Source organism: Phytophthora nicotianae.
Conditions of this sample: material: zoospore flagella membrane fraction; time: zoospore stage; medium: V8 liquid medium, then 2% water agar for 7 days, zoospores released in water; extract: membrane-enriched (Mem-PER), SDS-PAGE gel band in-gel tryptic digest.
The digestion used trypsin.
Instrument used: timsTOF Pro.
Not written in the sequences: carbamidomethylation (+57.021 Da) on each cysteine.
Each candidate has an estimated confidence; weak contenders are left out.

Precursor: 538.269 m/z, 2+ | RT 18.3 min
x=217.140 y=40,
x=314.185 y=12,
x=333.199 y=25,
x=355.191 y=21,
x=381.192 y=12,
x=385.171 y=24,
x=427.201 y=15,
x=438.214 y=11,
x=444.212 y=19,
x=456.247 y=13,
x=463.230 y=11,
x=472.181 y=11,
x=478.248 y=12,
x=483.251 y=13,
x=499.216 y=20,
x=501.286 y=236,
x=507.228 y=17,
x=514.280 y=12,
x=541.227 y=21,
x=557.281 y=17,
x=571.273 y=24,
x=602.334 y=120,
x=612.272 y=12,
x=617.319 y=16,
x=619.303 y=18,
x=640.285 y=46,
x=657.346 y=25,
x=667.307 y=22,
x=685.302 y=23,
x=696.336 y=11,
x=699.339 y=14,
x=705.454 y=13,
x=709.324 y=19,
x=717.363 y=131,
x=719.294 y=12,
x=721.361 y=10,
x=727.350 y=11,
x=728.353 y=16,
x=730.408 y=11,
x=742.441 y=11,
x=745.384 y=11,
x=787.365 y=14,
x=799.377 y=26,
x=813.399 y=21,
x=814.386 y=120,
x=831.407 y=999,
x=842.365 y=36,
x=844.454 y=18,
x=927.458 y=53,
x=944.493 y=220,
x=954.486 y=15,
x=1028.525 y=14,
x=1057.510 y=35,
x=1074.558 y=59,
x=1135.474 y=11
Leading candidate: MINDTPAWK (prob. 99%)
Modified residues: none
Chemical formula: C48H74N12O14S
Residues the ladder does not order: P6-A7, W8-K9
Annotated peaks:
x=217.140 y=40 = a2,
x=314.185 y=12 = ?,
x=333.199 y=25 = y2,
x=355.191 y=21 = ?,
x=381.192 y=12 = ?,
x=385.171 y=24 = ?,
x=427.201 y=15 = ?,
x=438.214 y=11 = ?,
x=444.212 y=19 = int INDT,
x=456.247 y=13 = ?,
x=463.230 y=11 = ?,
x=472.181 y=11 = ?,
x=478.248 y=12 = ?,
x=483.251 y=13 = ?,
x=499.216 y=20 = ?,
x=501.286 y=236 = y4,
x=507.228 y=17 = ?,
x=514.280 y=12 = ?,
x=541.227 y=21 = ?,
x=557.281 y=17 = ?,
x=571.273 y=24 = ?,
x=602.334 y=120 = y5,
x=612.272 y=12 = ?,
x=617.319 y=16 = ?,
x=619.303 y=18 = ?,
x=640.285 y=46 = ?,
x=657.346 y=25 = ?,
x=667.307 y=22 = ?,
x=685.302 y=23 = ?,
x=696.336 y=11 = ?,
x=699.339 y=14 = ?,
x=705.454 y=13 = ?,
x=709.324 y=19 = ?,
x=717.363 y=131 = y6,
x=719.294 y=12 = ?,
x=721.361 y=10 = ?,
x=727.350 y=11 = ?,
x=728.353 y=16 = ?,
x=730.408 y=11 = ?,
x=742.441 y=11 = ?,
x=745.384 y=11 = ?,
x=787.365 y=14 = ?,
x=799.377 y=26 = ?,
x=813.399 y=21 = y7-H2O,
x=814.386 y=120 = y7-NH3,
x=831.407 y=999 = y7,
x=842.365 y=36 = ?,
x=844.454 y=18 = ?,
x=927.458 y=53 = y8-NH3,
x=944.493 y=220 = y8,
x=954.486 y=15 = ?,
x=1028.525 y=14 = ?,
x=1057.510 y=35 = ?,
x=1074.558 y=59 = ?,
x=1135.474 y=11 = ?